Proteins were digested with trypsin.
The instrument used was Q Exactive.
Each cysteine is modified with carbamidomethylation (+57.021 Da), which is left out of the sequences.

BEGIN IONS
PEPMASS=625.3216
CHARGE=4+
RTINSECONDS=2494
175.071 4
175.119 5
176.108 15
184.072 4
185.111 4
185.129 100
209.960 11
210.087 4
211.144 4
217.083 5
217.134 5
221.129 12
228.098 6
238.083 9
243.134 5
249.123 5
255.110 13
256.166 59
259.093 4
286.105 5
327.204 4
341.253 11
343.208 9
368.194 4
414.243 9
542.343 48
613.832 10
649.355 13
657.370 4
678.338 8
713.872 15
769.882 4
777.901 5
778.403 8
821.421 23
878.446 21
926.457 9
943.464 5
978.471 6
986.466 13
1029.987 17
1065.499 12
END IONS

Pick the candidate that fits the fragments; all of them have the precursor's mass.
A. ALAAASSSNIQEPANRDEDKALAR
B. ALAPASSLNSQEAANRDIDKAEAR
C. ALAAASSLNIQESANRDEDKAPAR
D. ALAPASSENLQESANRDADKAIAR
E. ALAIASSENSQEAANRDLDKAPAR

Final answer: E, ALAIASSENSQEAANRDLDKAPAR.

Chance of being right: 99%
What each peak is:
internal SS	175.07
y1	175.12
b2	185.13
internal SE	217.08
b3	256.17
y3	343.21
y4	414.24
y5	542.34
y11++	613.83
y12++	649.36
y6	657.37
y13++	713.87
y14++	777.90
y14++ M+1	778.40
y15++	821.42
y16++	878.45
b10-H2O	926.46
y18++	986.47
y19++	1029.99
y20++	1065.50